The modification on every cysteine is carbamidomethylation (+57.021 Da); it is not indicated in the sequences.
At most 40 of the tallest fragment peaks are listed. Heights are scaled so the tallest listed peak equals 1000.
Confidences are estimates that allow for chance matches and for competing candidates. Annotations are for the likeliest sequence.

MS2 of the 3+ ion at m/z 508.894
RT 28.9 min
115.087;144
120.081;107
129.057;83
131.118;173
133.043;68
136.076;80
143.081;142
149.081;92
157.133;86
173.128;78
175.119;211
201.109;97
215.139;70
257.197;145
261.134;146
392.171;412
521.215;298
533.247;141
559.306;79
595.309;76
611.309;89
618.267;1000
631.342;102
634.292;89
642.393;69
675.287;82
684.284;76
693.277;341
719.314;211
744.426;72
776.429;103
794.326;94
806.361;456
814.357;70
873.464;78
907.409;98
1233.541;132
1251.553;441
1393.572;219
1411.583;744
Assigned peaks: immonium F (120.081); immonium C(cam) (133.043); y(1) (175.119); y(3) (392.171); y(4) (521.215); int(NRFD) (533.247); y(5) (618.267); y(6) (719.314); b(6) (806.361); b(7) (907.409); y(10)-H2O (1233.541); y(10) (1251.553); y(11)-H2O (1393.572); y(11) (1411.583)
Likeliest peptide: LCNRFDTPEGCR - 99%
Calculated mass: 1523.6609 Da
Explained intensity: 62%
Bond coverage: 7 of 11
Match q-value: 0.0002
Neutral mass: 1523.660 Da
Order not fixed by the main ion series: N3-D6, G10-C11

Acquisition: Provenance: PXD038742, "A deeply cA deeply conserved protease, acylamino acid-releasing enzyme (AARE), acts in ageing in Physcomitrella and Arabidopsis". Sample conditions: organism: Physcomitrella patens. Proteolysis was carried out with trypsin. Source instrument: Q Exactive.